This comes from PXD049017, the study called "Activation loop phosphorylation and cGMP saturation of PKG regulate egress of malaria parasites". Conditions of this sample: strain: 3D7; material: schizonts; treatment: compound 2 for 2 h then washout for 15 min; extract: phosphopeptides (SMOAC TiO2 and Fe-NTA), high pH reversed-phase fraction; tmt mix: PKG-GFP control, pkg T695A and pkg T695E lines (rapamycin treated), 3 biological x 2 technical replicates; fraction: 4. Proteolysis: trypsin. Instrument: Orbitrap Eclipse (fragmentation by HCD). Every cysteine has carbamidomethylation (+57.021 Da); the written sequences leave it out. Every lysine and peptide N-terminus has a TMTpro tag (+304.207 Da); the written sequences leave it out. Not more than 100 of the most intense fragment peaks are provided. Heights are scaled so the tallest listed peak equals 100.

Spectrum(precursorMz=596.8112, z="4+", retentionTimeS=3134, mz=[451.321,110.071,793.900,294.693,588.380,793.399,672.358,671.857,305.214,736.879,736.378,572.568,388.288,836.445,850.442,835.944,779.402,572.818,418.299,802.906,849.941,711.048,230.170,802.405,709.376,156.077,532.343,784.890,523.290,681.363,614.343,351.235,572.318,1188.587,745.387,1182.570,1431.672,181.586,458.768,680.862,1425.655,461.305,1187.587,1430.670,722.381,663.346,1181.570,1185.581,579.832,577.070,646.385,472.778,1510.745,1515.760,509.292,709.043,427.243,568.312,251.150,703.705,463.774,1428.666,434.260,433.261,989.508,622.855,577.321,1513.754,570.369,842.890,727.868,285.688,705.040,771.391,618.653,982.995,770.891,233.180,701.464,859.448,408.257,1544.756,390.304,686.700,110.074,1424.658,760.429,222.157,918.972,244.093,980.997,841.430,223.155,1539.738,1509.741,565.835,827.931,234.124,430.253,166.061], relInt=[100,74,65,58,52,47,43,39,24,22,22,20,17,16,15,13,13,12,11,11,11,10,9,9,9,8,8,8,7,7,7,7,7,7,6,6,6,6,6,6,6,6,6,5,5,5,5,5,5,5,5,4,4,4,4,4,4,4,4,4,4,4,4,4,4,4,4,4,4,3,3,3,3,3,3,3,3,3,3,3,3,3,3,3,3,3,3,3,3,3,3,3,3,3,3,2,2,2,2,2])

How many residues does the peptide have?
Residues: 14.

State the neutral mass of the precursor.
Computed: 2383.216 Da. Method: (m/z − 1.00728) × 4.

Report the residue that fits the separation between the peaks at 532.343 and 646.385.
The two peaks differ by 114.042; this matches asparagine (N), residue mass 114.043.

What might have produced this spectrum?
LNNNRELS[Phospho]DENLHK, high

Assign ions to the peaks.
451.321 (y(1)), 588.380 (y(2)), 294.693 (y(2) 2+), 701.464 (y(3)), 351.235 (y(3) 2+), 408.257 (y(4) 2+), 472.778 (y(5) 2+), 418.299 (b(1)), 532.343 (b(2)), 646.385 (b(3)), 760.429 (b(4)), 458.768 (b(5) 2+), 523.290 (b(6) 2+), 579.832 (b(7) 2+), 570.369 (y(2)-H2O), 463.774 (y(5)-H2O 2+), 614.343 (b(8)-H3PO4 2+), 671.857 (b(9)-H3PO4 2+), 736.378 (b(10)-H3PO4 2+), 793.399 (b(11)-H3PO4 2+), 849.941 (b(12)-H3PO4 2+), 390.304 (a(1)), 572.318 (precursor-H3PO4 4+), 223.155 (LH-CO internal), 244.093 (EN internal), 251.150 (LH internal), 110.071 (immonium H), 305.214 (cleaved tag), 672.358 (b(9)-H3PO4 2+ 13C), 736.879 (b(10)-H3PO4 2+ 13C), 793.900 (b(11)-H3PO4 2+ 13C), 850.442 (b(12)-H3PO4 2+ 13C)

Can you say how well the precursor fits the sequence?
m/z calculated: 596.8108. Resulting error: +0.6 ppm.

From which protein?
Autophagy-related protein 23, putative (PF3D7_1126700, Q8II97), residues 763 to 776.

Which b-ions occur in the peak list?
b1, b2, b3, b4, b5, b6 and b7.